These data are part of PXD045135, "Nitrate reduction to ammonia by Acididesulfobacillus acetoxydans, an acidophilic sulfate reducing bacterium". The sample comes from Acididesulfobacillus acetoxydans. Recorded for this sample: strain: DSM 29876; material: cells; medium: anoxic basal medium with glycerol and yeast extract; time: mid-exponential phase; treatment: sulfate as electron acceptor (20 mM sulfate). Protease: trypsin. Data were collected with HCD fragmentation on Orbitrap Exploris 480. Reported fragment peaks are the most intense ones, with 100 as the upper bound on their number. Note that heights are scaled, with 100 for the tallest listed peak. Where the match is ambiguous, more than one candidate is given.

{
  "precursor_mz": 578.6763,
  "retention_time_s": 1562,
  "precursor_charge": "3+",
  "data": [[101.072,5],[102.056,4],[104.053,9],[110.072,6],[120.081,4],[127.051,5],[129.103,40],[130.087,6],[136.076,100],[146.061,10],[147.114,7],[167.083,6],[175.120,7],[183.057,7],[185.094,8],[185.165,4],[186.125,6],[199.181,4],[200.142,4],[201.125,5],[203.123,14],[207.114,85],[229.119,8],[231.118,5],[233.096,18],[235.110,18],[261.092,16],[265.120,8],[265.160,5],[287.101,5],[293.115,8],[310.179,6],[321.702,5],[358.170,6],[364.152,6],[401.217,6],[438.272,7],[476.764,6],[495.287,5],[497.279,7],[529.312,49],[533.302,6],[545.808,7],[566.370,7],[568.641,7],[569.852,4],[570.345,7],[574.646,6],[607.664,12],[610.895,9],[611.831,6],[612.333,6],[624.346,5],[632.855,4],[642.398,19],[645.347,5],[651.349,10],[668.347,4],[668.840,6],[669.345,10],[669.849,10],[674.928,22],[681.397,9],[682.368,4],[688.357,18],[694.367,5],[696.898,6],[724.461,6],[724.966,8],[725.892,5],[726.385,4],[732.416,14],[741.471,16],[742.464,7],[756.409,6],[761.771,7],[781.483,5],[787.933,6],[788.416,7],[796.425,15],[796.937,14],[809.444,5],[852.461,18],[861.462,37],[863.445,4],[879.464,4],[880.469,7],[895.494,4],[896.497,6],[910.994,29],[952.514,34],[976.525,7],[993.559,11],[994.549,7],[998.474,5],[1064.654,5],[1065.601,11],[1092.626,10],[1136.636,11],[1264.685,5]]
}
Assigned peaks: 101.072 [immonium Q], 102.056 [immonium E], 129.103 [y1-H2O], 130.087 [y1-NH3], 147.114 [y1], 265.160 [y4 2+], 287.101 [b3], 321.702 [y5 2+], 497.279 [b9 2+], 529.312 [y4], 610.895 [y10 2+], 642.398 [y5], 674.928 [y11 2+], 724.461 [y12 2+], 724.966 [y12 2+ isotope], 741.471 [y6], 781.483 [y13 2+], 863.445 [b8-NH3], 880.469 [b8], 976.525 [b9-NH3], 993.559 [b9], 1092.626 [b10]
Match: GDNVQRPLLVLPERK [99%]
Precursor mass error: +7.1 ppm; Matched intensity: 24%; Cleavages seen: 9 of 14; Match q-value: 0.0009; From protein: Dihydroprymidine dehydrogenase domain II, 4Fe-4S cluster (DEACI_4127, A0A8S0WRH5); Neutral mass: 1733.007 Da; Termini: one end was not made by the enzyme; Residues whose order the peaks leave open: G1-D2, R6-L8, P12-R14